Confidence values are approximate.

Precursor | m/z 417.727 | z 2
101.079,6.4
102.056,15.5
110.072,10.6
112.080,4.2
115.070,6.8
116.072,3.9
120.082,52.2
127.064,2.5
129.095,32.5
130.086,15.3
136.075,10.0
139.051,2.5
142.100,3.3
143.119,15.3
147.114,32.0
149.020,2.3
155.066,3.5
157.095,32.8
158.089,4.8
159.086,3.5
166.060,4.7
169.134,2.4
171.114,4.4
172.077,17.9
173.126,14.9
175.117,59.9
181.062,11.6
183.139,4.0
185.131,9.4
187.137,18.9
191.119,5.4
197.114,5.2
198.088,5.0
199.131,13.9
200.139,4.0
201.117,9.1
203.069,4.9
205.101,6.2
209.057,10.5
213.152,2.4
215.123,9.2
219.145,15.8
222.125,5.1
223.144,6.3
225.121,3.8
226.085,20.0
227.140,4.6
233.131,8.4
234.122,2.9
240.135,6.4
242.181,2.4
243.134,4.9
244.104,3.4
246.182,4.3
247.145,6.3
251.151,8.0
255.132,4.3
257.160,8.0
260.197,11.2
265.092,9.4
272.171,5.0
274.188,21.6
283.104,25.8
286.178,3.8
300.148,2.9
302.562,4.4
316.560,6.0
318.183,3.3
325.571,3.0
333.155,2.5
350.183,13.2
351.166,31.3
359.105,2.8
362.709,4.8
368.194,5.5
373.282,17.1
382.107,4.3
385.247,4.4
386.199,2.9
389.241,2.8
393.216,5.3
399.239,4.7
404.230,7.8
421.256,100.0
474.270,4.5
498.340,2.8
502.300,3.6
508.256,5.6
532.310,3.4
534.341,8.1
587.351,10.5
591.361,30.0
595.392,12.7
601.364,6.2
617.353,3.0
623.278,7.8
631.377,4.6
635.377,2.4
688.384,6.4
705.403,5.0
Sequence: ENGIFVR, confident, 99%
Modifications: none; Elemental formula: C37H59N11O11; Matched intensity: 36%; Bonds covered: 6 of 6; Protein match: Xaa-Pro aminopeptidase 2 (M0ZZL1); Position in protein: 242-248; Measured neutral mass: 833.439 Da
Annotated peaks:
175.117,y1
274.188,y2
421.256,y3
534.341,y4
591.361,y5
705.403,y6
257.160,y2-NH3
404.230,y3-NH3
688.384,y6-NH3
226.085,b2-H2O
283.104,b3-H2O
102.056,a1
318.183,internal GIF
120.082,imm F

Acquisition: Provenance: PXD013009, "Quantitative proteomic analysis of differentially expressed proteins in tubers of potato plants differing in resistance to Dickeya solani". The biological material was derived from Solanum tuberosum. Recorded for this sample: material: tuber tissue. Cleavage enzyme: trypsin. Mass spectrometer: Q Exactive.